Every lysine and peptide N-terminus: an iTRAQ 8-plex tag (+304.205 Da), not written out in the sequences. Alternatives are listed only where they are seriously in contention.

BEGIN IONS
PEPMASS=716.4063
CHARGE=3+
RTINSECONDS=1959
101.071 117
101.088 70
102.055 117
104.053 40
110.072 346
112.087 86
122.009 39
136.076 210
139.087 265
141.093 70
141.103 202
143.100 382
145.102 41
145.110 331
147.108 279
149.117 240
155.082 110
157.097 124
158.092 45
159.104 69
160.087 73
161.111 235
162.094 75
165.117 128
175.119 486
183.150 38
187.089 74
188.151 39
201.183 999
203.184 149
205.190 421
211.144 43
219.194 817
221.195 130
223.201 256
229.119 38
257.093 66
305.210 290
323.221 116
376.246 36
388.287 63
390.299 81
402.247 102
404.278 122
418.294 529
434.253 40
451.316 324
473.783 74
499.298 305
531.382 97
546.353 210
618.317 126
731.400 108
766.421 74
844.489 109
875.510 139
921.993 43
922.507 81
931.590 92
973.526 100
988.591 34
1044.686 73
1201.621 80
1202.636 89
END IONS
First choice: LSGRLDEVELLSENLR [firm, 99%]
PTMs: only the fixed ones; Calculated mass: 2146.1901 Da; Intensity explained: 21%; Backbone bonds with an ion: 8 of 15; Residues the ladder does not order: S2-D6, E7-V8, S12-E13, N14-L15
Fragment annotation:
175.119	y1
402.247	y3
618.317	y5
731.400	y6
844.489	y7
973.526	y8
418.294	b1
473.783	b6 2+
158.092	y1-NH3
921.993	b14-NH3 2+
390.299	a1
102.055	E immonium
112.087	R-NH3 immonium
305.210	cleaved tag
Probable second peptide in the scan: LQITDLLIKPVQR/3 at m/z 715.79, with y4 499.298, b2 546.353, b5 875.510, y5 931.590, b6 988.591

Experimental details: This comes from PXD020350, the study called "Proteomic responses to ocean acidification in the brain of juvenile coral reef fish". The sample derives from Acanthochromis polyacanthus. Recorded for this sample: material: whole brain; time: juvenile, 5 weeks old; extract: protein, tryptic peptides, SCX fractionated; mixed channels: control and elevated CO2 (short-term, long-term, inter-generational) for sensitive and tolerant parental phenotypes. Enzyme: trypsin. Spectra from Q Exactive HF.